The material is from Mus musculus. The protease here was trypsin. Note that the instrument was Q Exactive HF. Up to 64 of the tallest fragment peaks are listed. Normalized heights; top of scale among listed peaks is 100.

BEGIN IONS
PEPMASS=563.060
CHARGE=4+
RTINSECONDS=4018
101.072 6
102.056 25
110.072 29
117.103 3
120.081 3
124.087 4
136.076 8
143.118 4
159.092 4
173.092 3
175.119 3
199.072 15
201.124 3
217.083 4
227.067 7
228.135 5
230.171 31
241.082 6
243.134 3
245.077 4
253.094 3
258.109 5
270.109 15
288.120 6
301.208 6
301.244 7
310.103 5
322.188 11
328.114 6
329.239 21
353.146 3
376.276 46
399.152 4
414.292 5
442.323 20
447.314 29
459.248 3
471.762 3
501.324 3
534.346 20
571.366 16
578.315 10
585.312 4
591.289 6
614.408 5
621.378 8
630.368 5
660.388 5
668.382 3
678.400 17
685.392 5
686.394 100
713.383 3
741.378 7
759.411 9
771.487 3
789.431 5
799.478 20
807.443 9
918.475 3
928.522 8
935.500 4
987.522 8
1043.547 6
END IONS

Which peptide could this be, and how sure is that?
[+229.1629]-VIEDLEDTAVQEGSSAK[+229.1629]
Conf.: good
Other possibilities: nothing close

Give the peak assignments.
376.276 → y1
447.314 → y2
534.346 → y3
621.378 → y4
678.400 → y5
807.443 → y6
935.500 → y7
329.239 → b1
442.323 → b2
571.366 → b3
686.394 → b4
799.478 → b5
928.522 → b6
1043.547 → b7
660.388 → y5-H2O
789.431 → y6-H2O
918.475 → y7-NH3
459.248 → y7-H2O^2
668.382 → b4-H2O
301.244 → a1
771.487 → a5
173.092 → internal TA
199.072 → internal DT-H2O
217.083 → internal DT
227.067 → internal ED-H2O
228.135 → internal VQ
243.134 → internal IE
245.077 → internal ED
258.109 → internal QE
270.109 → internal DTA-H2O
288.120 → internal DTA
101.072 → imm. Q
102.056 → imm. E
230.171 → whole tag

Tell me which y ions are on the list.
y1, y2, y3, y4, y5, y6 and y7.

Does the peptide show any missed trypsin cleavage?
No missed cleavages.